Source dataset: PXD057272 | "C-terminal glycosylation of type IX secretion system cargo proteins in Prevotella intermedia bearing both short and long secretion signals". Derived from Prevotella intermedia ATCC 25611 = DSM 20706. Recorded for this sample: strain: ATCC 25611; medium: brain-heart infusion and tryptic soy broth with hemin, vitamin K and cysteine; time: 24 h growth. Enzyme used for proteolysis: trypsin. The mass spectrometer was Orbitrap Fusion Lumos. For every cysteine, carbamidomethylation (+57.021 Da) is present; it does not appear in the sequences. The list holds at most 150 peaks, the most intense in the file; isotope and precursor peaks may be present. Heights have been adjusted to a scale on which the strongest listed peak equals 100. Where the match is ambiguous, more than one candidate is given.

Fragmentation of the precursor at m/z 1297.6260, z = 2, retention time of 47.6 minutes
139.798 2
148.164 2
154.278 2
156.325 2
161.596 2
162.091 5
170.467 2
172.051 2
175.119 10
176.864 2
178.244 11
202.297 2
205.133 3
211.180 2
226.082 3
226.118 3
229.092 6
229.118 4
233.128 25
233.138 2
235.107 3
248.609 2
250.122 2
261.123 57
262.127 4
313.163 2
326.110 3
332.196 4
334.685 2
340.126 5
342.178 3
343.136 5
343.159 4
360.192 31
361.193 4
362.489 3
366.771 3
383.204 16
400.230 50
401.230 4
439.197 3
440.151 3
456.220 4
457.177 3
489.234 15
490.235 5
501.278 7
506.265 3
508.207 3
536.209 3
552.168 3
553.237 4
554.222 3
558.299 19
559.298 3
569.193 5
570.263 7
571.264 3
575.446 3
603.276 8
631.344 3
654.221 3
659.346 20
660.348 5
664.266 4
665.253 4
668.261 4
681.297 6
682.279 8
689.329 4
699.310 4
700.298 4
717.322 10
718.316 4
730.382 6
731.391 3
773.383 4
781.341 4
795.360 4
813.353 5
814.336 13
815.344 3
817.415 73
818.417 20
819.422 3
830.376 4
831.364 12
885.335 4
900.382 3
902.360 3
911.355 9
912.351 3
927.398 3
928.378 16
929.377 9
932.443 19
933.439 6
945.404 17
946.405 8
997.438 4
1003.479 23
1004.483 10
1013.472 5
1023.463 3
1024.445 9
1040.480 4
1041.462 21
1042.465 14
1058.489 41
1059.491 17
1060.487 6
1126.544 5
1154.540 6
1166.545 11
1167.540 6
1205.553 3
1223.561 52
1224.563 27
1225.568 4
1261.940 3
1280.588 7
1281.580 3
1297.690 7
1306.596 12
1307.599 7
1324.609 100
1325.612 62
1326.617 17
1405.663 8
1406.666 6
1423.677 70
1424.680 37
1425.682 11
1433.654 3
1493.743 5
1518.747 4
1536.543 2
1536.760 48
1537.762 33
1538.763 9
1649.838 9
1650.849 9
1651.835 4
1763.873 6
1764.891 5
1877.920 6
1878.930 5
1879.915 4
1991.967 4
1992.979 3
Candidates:
* [+26.0157]-YAVENNNNLLVTGYADSATGTPQR	55%
Measured neutral mass: 2593.237 Da
Peak assignments: 162.091 (a1) | 175.119 (y1) | 226.118 (int(PQ)) | 229.092 (int(NN)) | 229.118 (int(VE)) | 233.128 (a2) | 235.107 (int(YA)) | 261.123 (b2) | 262.127 (b2 isotope) | 332.196 (a3) | 342.178 (b3-H2O) | 343.136 (int(NNN)) | 343.159 (int(VEN)) | 360.192 (b3) | 361.193 (b3 isotope) | 383.204 (y3-NH3) | 400.230 (y3) | 401.230 (y3 isotope) | 456.220 (int(NNNL)) | 457.177 (int(NNNN)) | 489.234 (b4) | 490.235 (b4 isotope) | 501.278 (y4) | 558.299 (y5) | 559.298 (y5 isotope) | 603.276 (b5) | 659.346 (y6) | 660.348 (y6 isotope) | 689.329 (a6) | 699.310 (b6-H2O) | 700.298 (b6-NH3) | 717.322 (b6) | 730.382 (y7) | 731.391 (y7 isotope) | 813.353 (b7-H2O) | 814.336 (b7-NH3) | 815.344 (b7-NH3 isotope) | 817.415 (y8) | 818.417 (y8 isotope) | 819.422 (y8 2nd isotope) | 831.364 (b7) | 927.398 (b8-H2O) | 928.378 (b8-NH3) | 929.377 (b8-NH3 isotope) | 932.443 (y9) | 933.439 (y9 isotope) | 945.404 (b8) | 946.405 (b8 isotope) | 1003.479 (y10) | 1004.483 (y10 isotope) | 1040.480 (b9-H2O) | 1041.462 (b9-NH3) | 1042.465 (b9-NH3 isotope) | 1058.489 (b9) | 1059.491 (b9 isotope) | 1060.487 (b9 2nd isotope) | 1154.540 (b10-NH3) | 1166.545 (y11) | 1167.540 (y11 isotope) | 1205.553 (y12-H2O) | 1223.561 (y12) | 1224.563 (y12 isotope) | 1225.568 (y12 2nd isotope) | 1306.596 (y13-H2O) | 1307.599 (y13-H2O isotope) | 1324.609 (y13) | 1325.612 (y13 isotope) | 1326.617 (y13 2nd isotope) | 1405.663 (y14-H2O) | 1406.666 (y14-H2O isotope) | 1423.677 (y14) | 1424.680 (y14 isotope) | 1425.682 (y14 2nd isotope) | 1518.747 (y15-H2O) | 1536.760 (y15) | 1537.762 (y15 isotope) | 1538.763 (y15 2nd isotope) | 1649.838 (y16) | 1650.849 (y16 isotope) | 1877.920 (y18) | 1878.930 (y18 isotope) | 1991.967 (y19) | 1992.979 (y19 isotope)